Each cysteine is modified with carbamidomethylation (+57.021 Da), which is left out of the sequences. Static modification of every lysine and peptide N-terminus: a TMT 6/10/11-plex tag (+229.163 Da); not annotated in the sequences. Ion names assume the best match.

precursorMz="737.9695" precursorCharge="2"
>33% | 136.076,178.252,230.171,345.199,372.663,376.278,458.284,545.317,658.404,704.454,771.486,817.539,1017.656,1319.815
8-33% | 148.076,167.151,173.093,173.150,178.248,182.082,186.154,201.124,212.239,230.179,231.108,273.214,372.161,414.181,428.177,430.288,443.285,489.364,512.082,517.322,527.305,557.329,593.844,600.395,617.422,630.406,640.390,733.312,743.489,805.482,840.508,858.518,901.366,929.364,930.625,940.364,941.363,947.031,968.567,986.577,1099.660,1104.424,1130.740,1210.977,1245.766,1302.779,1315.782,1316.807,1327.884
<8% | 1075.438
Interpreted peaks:
376.278	y1
489.364	y2
617.422	y3
704.454	y4
817.539	y5
930.625	y6
1017.656	y7
1130.740	y8
345.199	b1
458.284	b2
545.317	b3
658.404	b4
771.486	b5
858.518	b6
986.577	b7
1099.660	b8
600.395	y3-NH3
527.305	b3-H2O
640.390	b4-H2O
840.508	b6-H2O
968.567	b7-H2O
430.288	a2
517.322	a3
630.406	a4
743.489	a5
201.124	internal IS
230.171	intact tag
Likeliest peptide: DISLLSQLK
Estimated confidence: confident, 99%
Molecular formula: C61[13C]8H121N13[15N]2O19 | Monoisotopic mass: 1473.9172 Da | Precursor mass error: +4.9 ppm | Intensity explained: 58% | Backbone bonds with an ion: 8 of 8 | Protein: HTH-type transcriptional regulatory protein TyrR (Dhaf_0365, B8G1Q9) | Location: 117-125 | Species: Desulfitobacterium hafniense | Order taken from the database: none

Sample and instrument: This sample is of Desulfitobacterium hafniense DCB-2 origin. Sample details: strain: DCB-2; material: cells; extract: OFF-Gel peptide fraction; fraction: 06. Digestion enzyme: trypsin. Instrument: Orbitrap Fusion Lumos, HCD.